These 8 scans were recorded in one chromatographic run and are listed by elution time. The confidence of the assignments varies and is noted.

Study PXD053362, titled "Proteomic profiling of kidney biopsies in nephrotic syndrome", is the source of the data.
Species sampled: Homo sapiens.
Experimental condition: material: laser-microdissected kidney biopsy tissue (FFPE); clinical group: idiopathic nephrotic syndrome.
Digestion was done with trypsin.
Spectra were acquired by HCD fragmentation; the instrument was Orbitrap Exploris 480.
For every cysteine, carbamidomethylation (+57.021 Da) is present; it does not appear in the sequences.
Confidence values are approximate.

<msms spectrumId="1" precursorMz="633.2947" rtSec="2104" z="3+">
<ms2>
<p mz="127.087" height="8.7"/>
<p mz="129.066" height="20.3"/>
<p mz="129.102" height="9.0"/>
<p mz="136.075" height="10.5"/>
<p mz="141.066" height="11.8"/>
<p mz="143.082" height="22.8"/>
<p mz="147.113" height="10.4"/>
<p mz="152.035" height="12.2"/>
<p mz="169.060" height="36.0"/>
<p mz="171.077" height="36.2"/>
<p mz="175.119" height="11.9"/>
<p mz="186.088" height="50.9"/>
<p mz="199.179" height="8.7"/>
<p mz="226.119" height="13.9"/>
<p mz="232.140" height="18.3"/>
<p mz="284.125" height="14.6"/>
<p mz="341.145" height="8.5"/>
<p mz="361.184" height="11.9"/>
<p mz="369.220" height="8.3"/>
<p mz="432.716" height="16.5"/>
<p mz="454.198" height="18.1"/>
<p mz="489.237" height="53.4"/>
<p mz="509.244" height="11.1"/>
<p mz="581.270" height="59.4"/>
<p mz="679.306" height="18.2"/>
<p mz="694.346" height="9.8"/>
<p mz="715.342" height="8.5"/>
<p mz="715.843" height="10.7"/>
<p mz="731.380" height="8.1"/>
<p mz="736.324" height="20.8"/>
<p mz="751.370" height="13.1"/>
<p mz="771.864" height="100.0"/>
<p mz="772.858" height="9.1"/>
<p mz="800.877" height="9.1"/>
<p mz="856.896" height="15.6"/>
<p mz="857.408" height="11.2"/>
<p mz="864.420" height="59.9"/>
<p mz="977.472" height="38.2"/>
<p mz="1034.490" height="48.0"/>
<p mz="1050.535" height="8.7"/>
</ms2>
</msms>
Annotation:
- 175.119: y1 +R
- 232.140: y2 +G
- 361.184: y3 +E
- 581.270: y5 +GY
- 694.346: y6 +I
- 751.370: y7 +G
- 864.420: y8 +P(+15.99)
- 432.716: y8^2+
- 977.472: y9 +P(+15.99)
- 489.237: y9^2+
- 1034.490: y10 +G
- 715.342: y14^2+
- 771.864: y15^2+ +P(+15.99)
- 856.896: y17^2+ +P(+15.99)G
- 186.088: b2 +GQ
- 736.324: b8
- 509.244: y10-NH3^2+
- 169.060: b2-NH3
- 143.082: internal-P(+15.99)G-CO
- 171.077: internal-P(+15.99)G
- 226.119: internal-PQ
- 284.125: internal-P(+15.99)GP(+15.99)
- 341.145: internal-GP(+15.99)P(+15.99)G
- 136.075: imm(Y)
- 715.843: y14^2+ isotope
Peptide candidates:
1. GQP(+15.99)GP(+15.99)P(+15.99)GPQGP(+15.99)P(+15.99)GIGYEGR, 0.60
2. GQP(+15.99)GPP(+15.99)GP(+15.99)QGP(+15.99)P(+15.99)GIGYEGR, 0.10
3. something unlisted, 0.30
Neutral mass: 1896.862 Da

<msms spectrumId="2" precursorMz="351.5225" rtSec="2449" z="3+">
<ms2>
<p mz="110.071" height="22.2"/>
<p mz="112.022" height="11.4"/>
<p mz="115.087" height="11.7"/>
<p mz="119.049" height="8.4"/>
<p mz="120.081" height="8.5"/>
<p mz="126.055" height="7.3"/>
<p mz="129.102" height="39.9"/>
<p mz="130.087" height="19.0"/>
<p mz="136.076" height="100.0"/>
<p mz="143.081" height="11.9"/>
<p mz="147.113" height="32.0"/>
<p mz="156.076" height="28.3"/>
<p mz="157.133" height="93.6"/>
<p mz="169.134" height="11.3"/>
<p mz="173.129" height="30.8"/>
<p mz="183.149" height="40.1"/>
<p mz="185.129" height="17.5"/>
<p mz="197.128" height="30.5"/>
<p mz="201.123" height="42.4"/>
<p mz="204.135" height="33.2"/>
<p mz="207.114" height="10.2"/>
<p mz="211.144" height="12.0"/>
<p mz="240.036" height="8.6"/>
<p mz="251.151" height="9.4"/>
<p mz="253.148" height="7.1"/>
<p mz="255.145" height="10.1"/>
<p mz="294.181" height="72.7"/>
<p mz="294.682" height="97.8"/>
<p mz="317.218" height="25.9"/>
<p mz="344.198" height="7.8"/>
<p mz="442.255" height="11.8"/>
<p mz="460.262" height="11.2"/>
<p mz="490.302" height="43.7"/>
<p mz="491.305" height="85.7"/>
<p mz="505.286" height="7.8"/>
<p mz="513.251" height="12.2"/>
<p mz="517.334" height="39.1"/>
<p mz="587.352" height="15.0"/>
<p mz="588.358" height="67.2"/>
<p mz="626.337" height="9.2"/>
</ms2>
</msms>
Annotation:
- 156.076: y1 +H
- 255.145: y2 +V
- 505.286: y4 +HL
- 253.148: y4^2+
- 207.114: a2
- 110.071: imm(H)
- 136.076: imm(Y)
Peptide candidates:
1. YAAELHLVH, 0.40
2. something unlisted, 0.60
Neutral mass: 1051.546 Da

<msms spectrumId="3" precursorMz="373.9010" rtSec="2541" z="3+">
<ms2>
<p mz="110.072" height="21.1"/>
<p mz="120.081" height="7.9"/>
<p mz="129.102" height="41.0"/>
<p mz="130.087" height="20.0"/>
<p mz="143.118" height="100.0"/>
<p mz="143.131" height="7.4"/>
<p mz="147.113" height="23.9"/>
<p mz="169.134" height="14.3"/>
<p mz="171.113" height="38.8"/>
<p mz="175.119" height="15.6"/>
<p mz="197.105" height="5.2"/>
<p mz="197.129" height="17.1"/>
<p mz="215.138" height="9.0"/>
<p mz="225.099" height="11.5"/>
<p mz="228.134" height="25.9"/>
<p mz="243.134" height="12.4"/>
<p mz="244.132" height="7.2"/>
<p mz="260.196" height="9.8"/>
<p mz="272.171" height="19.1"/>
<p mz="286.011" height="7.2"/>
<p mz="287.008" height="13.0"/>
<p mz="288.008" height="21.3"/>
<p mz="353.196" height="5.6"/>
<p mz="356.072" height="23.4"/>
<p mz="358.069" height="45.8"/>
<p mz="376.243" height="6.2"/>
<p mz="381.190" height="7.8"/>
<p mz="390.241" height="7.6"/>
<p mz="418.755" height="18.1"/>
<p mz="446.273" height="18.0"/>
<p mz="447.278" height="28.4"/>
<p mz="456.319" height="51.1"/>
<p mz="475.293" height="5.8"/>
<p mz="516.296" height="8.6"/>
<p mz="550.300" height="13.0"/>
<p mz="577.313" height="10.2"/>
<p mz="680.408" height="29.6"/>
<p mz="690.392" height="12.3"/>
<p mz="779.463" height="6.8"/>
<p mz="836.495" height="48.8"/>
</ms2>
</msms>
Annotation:
- 147.113: y1 +K
- 260.196: y2 +L
- 456.319: y4 +PV
- 680.408: y6 +SH
- 779.463: y7 +V
- 390.241: y7^2+
- 836.495: y8 +G
- 418.755: y8^2+
- 475.293: y9^2+ +L
- 171.113: b2 +IG
- 129.102: y1-H2O
- 130.087: y1-NH3
- 143.118: a2
- 169.134: internal-PV-CO
- 197.129: internal-PV
- 225.099: internal-SH
- 228.134: internal-GLG
- 381.190: internal-GVSH
- 110.072: imm(H)
Peptide candidates:
1. IGLGVSHPVLK, 0.99
Monoisotopic mass: 1118.6812 Da; Share of listed intensity explained: 63%; Bond coverage: 7 of 10; Protein match: Cytochrome b-c1 complex subunit 2, mitochondrial (UQCRC2, P22695); Protein's organism: Homo sapiens; Neutral mass: 1118.681 Da; Peptide ends: one end was not made by the enzyme; Residues whose order the peaks leave open: I1-G2, S6-H7, P8-V9

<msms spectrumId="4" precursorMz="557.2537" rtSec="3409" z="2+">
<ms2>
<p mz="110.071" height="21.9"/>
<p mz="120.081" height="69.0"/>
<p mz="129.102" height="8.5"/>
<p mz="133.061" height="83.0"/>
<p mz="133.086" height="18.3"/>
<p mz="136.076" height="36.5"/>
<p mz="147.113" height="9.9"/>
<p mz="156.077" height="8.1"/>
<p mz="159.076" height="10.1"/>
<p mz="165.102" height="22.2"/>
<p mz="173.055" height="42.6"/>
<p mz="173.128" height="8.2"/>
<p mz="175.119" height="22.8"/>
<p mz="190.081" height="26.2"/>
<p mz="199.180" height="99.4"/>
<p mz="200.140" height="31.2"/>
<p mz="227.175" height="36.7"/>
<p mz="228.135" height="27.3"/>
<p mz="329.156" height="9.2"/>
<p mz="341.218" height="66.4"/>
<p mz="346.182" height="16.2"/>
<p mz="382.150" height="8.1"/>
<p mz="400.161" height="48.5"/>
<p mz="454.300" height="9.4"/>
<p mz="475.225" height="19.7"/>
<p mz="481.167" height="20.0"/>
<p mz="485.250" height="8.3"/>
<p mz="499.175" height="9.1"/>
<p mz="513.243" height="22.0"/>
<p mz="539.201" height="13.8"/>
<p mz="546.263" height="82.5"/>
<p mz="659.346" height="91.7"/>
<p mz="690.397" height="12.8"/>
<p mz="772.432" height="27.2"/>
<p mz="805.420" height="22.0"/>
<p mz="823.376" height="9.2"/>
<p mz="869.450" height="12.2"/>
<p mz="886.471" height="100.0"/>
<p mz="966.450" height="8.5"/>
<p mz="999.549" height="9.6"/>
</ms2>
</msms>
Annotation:
- 133.061: y1 +N
- 190.081: y2 +G
- 400.161: b3 +FDH
- 513.243: b4 +I
- 823.376: b6 +FY
- 173.055: y2-NH3
- 382.150: b3-H2O
- 485.250: a4
- 110.071: imm(H)
- 120.081: imm(F)
- 136.076: imm(Y)
Peptide candidates:
1. FDHIFYTGN, 0.99
Monoisotopic mass: 1112.4927 Da; Share of listed intensity explained: 31%; Bond coverage: 5 of 8; Protein match: Aldehyde dehydrogenase family 3 member A2 (ALDH3A2, P51648); Protein's organism: Homo sapiens; Neutral mass: 1112.493 Da; Peptide ends: one end was not made by the enzyme; Residues whose order the peaks leave open: F1-H3, F5-Y6

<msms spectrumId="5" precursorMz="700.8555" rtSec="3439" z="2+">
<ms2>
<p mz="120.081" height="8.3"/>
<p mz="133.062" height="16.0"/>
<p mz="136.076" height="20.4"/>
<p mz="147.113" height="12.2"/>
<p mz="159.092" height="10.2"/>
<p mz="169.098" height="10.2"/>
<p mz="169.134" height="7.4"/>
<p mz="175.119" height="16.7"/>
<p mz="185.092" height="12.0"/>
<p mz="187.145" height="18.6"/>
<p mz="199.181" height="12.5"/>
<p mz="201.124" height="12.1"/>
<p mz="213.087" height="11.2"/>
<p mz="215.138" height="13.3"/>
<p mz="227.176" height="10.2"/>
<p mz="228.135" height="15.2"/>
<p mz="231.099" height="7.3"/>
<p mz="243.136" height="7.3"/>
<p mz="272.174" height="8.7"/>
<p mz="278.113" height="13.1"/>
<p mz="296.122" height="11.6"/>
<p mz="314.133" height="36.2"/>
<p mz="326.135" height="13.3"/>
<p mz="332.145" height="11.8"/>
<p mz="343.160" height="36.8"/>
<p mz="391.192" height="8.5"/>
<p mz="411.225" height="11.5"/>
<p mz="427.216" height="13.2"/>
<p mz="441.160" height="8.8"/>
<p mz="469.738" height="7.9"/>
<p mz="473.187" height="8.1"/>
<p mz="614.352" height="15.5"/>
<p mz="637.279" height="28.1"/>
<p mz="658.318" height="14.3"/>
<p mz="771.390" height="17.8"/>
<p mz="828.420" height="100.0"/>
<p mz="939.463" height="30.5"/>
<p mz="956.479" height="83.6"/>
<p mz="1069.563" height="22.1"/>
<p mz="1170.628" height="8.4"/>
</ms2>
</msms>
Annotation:
- 175.119: y1 +R
- 391.192: y3 +SE
- 658.318: y6 +D(-18.01)GL
- 771.390: y7 +L
- 828.420: y8 +G
- 956.479: y9 +Q
- 1069.563: y10 +I
- 1170.628: y11 +T
- 231.099: b2 +ET
- 332.145: b3 +T
- 939.463: y9-NH3
- 469.738: y9-H2O^2+
- 213.087: b2-H2O
- 314.133: b3-H2O
- 427.216: b4-H2O
- 187.145: internal-TI-CO
- 201.124: internal-LS
- 215.138: internal-TI
Peptide candidates:
1. ETTIQGLD(-18.01)GLSER, 0.80
2. something unlisted, 0.20
Neutral mass: 1399.696 Da

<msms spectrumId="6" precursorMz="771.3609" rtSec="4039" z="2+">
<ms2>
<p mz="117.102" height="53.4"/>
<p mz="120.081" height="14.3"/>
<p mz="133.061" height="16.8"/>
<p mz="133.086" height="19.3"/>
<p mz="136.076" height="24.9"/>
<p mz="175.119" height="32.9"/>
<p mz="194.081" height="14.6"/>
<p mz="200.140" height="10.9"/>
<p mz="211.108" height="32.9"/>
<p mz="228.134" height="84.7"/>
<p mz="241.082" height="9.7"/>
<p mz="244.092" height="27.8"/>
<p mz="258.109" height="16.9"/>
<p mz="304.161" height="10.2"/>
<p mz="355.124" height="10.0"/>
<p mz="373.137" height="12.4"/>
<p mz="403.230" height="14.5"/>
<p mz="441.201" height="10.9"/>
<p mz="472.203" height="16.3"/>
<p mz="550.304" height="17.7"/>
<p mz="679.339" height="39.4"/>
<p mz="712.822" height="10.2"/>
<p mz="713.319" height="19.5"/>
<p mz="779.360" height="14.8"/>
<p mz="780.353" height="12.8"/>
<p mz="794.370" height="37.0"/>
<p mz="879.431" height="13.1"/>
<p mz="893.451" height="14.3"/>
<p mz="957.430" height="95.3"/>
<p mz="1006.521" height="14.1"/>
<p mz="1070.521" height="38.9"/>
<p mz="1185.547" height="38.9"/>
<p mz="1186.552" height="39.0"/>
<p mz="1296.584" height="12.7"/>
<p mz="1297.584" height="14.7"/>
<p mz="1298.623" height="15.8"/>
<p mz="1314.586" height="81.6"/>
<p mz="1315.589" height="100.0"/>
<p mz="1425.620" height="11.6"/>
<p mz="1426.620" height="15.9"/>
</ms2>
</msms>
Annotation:
- 175.119: y1 +R
- 304.161: y2 +E
- 403.230: y3 +V
- 550.304: y4 +F
- 679.339: y5 +E
- 794.370: y6 +D
- 957.430: y7 +Y
- 1070.521: y8 +I
- 1185.547: y9 +D
- 1314.586: y10 +E
- 228.134: b2 +VQ
- 472.203: b4 +ED
- 1296.584: y10-H2O
- 1425.620: y11-NH3
- 712.822: y11-H2O^2+
- 713.319: y11-NH3^2+
- 211.108: b2-NH3
- 200.140: a2
- 258.109: internal-QE
- 355.124: internal-QED-H2O
- 373.137: internal-QED
- 120.081: imm(F)
- 136.076: imm(Y)
- 1186.552: y9 isotope
- 1297.584: y10-H2O isotope
- 1315.589: y10 isotope
- 1426.620: y11-NH3 isotope
Peptide candidates:
1. VQEDIYDEFVER, 0.99
Monoisotopic mass: 1540.7046 Da; Share of listed intensity explained: 78%; Bond coverage: 10 of 11; Protein match: Aldehyde dehydrogenase, mitochondrial (ALDH2, P05091); Protein's organism: Homo sapiens; Neutral mass: 1540.707 Da; Peptide ends: one end was not made by the enzyme; Residues whose order the peaks leave open: V1-Q2

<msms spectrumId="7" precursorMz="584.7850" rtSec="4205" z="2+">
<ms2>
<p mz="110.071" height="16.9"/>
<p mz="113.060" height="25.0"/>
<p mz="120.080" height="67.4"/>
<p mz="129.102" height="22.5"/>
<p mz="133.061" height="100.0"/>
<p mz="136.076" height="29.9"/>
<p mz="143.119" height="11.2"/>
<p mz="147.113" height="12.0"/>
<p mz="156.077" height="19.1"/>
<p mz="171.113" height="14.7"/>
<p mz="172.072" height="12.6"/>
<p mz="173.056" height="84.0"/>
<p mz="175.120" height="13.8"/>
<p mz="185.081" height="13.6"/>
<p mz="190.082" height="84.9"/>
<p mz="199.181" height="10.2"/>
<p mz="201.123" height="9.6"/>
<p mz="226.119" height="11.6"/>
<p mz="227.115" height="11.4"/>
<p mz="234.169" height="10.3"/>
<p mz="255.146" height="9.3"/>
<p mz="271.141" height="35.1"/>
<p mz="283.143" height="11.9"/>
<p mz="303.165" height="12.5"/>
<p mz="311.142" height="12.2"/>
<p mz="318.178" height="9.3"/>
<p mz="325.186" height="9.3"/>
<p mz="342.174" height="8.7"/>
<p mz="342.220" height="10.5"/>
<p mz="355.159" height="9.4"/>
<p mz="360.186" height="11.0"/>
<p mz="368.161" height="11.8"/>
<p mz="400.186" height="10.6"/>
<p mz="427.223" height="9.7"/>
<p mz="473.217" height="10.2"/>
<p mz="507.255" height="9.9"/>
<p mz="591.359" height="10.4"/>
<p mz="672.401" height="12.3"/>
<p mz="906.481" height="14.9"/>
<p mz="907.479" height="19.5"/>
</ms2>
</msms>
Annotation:
- 133.061: y1 +N
- 190.082: y2 +G
- 303.165: y3 +L
- 360.186: y4 +G
- 507.255: y5 +F
- 271.141: b3 +VGN
- 172.072: y2-H2O
- 173.056: y2-NH3
- 342.174: y4-H2O
- 129.102: a2
- 143.119: internal-GL-CO
- 171.113: internal-GL
- 318.178: internal-FGL
- 368.161: internal-YFG
- 120.080: imm(F)
- 136.076: imm(Y)
Peptide candidates:
1. VGNVEYFGLGN, 0.99
Monoisotopic mass: 1167.5560 Da; Share of listed intensity explained: 63%; Bond coverage: 6 of 10; Protein match: Sodium/potassium-transporting ATPase subunit beta-1 (ATP1B1, P05026); Protein's organism: Homo sapiens; Neutral mass: 1167.555 Da; Peptide ends: one end was not made by the enzyme; Residues whose order the peaks leave open: V1-N3, V4-Y6

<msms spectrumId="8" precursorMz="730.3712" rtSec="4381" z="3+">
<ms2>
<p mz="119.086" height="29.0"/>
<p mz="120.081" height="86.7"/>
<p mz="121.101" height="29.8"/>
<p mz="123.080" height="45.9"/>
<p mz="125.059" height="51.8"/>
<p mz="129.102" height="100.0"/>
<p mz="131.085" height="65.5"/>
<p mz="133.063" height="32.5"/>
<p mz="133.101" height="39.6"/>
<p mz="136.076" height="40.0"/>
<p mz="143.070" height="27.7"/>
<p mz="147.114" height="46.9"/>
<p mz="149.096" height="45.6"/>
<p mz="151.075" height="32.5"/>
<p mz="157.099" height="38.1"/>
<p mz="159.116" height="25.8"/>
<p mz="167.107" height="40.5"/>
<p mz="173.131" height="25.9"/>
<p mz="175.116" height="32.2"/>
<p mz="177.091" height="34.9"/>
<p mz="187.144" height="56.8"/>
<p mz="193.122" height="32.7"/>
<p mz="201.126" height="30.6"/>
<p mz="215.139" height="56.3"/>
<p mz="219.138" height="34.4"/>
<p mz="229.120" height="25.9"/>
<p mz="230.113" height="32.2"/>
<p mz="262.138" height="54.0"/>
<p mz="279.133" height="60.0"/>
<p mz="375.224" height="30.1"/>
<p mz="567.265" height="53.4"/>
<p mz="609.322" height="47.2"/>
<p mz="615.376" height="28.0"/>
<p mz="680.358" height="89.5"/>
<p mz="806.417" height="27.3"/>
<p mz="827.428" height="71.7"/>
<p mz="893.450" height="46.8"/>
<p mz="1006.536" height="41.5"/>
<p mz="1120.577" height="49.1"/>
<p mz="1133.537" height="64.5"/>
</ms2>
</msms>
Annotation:
- 147.114: y1 +K
- 262.138: y2 +D
- 375.224: y3 +I
- 609.322: y5 +SF
- 680.358: y6 +A
- 827.428: y7 +F
- 806.417: b6
- 893.450: b7 +S
- 1006.536: b8 +L
- 1120.577: b9 +N
- 129.102: y1-H2O
- 120.081: imm(F)
Peptide candidates:
1. EREQIKSLNNQFASFIDK with a sodium ion in place of a proton (+21.982 Da) (unlocalised), 0.90
Protein match: Keratin, type II cytoskeletal 1 (KRT1, P04264); Protein's organism: Homo sapiens; Neutral mass: 2188.092 Da